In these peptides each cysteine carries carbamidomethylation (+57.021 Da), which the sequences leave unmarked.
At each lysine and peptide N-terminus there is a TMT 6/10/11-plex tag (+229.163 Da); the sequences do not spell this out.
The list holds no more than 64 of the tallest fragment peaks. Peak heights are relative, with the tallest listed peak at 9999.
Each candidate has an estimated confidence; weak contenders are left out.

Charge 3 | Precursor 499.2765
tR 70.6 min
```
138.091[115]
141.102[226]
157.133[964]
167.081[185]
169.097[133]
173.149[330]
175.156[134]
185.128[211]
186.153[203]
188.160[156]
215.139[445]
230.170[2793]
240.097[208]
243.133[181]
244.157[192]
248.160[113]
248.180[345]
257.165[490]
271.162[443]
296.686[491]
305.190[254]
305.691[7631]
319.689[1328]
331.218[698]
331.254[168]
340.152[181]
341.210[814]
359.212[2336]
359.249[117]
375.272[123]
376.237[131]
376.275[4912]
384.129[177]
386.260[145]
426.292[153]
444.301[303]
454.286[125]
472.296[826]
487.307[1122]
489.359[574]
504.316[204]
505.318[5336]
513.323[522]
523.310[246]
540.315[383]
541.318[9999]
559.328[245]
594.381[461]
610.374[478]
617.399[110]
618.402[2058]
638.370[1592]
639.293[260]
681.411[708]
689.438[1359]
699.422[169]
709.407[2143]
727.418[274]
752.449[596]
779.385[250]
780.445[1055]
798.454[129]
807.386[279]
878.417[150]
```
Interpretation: ELS(ph)PAALEK
Estimated probability: 99%
Mods: phosphorylation on S3; Bonds covered: 7 of 8; Measured neutral mass: 1494.808 Da
Peak assignments: [(376.275, "y1"), (505.318, "y2"), (618.402, "y3"), (689.438, "y4"), (359.212, "b1"), (472.296, "b2"), (639.293, "b3"), (807.386, "b5"), (878.417, "b6"), (359.249, "y1-17"), (487.307, "y2-18"), (244.157, "y2-18^2"), (454.286, "b2-18"), (541.318, "b3-98"), (638.370, "b4-98"), (709.407, "b5-98"), (780.445, "b6-98"), (331.218, "a1"), (444.301, "a2"), (779.385, "a5"), (141.102, "internal-PA-28"), (157.133, "internal-AL-28"), (169.097, "internal-PA"), (185.128, "internal-AL"), (215.139, "internal-LE-28"), (243.133, "internal-LE"), (230.170, "intact tag")]

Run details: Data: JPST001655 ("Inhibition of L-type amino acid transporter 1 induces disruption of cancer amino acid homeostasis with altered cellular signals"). This one is from Homo sapiens. Experimental condition: material: biliary tract cancer cells; strain: KKU-100; time: 15 min; extract: Fe(III)-IMAC phosphopeptide enrichment. Digestion: trypsin. MS/MS acquired on Q Exactive.